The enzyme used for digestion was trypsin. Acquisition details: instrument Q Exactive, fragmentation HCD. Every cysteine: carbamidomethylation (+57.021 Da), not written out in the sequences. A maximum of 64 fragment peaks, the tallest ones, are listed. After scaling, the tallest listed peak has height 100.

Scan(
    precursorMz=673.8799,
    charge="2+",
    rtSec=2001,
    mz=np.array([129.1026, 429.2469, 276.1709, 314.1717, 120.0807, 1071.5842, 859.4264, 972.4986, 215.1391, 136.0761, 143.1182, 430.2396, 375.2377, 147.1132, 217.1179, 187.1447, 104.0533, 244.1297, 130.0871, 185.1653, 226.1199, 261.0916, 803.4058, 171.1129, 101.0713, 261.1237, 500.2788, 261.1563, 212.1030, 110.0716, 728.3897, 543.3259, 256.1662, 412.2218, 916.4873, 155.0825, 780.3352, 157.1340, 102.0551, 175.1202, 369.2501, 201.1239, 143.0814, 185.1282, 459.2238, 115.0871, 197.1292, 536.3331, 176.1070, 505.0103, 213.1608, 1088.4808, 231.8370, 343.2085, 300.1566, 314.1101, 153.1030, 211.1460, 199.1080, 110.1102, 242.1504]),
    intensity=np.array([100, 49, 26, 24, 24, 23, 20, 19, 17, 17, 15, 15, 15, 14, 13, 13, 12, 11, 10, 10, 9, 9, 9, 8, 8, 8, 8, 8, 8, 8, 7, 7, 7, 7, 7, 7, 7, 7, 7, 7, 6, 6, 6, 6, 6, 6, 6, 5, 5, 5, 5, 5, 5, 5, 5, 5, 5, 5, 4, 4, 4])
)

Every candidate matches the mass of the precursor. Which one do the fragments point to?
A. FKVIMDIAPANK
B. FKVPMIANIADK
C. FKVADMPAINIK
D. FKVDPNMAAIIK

A fits best. Matching the b and y ions to the spectrum gives 9 for A, 4 for B, 4 for C and 5 for D.

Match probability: 0.99
Fragment annotation:
immonium M: 104.0533
immonium F: 120.0807
y1-H2O: 129.1026
y1-NH3: 130.0871
y1: 147.1132
y2-NH3: 244.1297
y2: 261.1563
b2: 276.1709
int. DIA: 300.1566
b3: 375.2377
y4-NH3: 412.2218
y4: 429.2469
int. VIMD: 459.2238
y5: 500.2788
y7: 728.3897
y8: 859.4264
y10: 1071.5842